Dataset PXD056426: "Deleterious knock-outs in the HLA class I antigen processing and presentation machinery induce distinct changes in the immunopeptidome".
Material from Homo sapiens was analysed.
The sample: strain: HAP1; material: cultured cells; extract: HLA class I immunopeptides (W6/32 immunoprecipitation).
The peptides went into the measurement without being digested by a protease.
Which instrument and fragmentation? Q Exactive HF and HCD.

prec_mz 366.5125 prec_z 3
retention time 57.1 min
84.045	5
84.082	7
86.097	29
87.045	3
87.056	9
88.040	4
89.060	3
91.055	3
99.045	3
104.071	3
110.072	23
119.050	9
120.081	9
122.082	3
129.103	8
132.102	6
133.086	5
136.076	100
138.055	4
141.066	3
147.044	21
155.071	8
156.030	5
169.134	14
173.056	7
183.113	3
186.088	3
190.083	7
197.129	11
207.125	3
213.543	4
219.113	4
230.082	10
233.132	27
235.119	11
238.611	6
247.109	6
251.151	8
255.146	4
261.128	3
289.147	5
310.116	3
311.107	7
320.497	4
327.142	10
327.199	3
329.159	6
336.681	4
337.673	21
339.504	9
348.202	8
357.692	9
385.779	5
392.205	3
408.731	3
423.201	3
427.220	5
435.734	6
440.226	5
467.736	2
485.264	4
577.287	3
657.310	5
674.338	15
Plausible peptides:
  YM(ox)LPHLHNG (prob. 99%)
Modifications: oxidation on M2
Theoretical neutral mass: 1096.5124 Da
Precursor error: +3.0 ppm
Cleavages seen: 7 of 8
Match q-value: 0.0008
Protein's organism: Homo sapiens
Precursor neutral mass: 1096.516 Da
Assigned peaks: [(190.083, "y2"), (327.142, "y3"), (440.226, "y4"), (577.287, "y5"), (289.147, "y5²⁺"), (674.338, "y6"), (337.673, "y6²⁺"), (467.736, "y8²⁺"), (311.107, "b2"), (173.056, "y2-NH3"), (310.116, "y3-NH3"), (423.201, "y4-NH3"), (657.310, "y6-NH3"), (329.159, "y6-NH3²⁺"), (435.734, "y8-CH4SO²⁺"), (247.109, "b2-CH4SO"), (207.125, "PH-CO internal"), (233.132, "M(ox)L-CO internal"), (235.119, "PH internal"), (251.151, "HL internal"), (261.128, "M(ox)L internal"), (348.202, "LPH internal"), (485.264, "PHLH internal"), (86.097, "immonium L/I"), (87.056, "immonium N"), (110.072, "immonium H"), (136.076, "immonium Y")]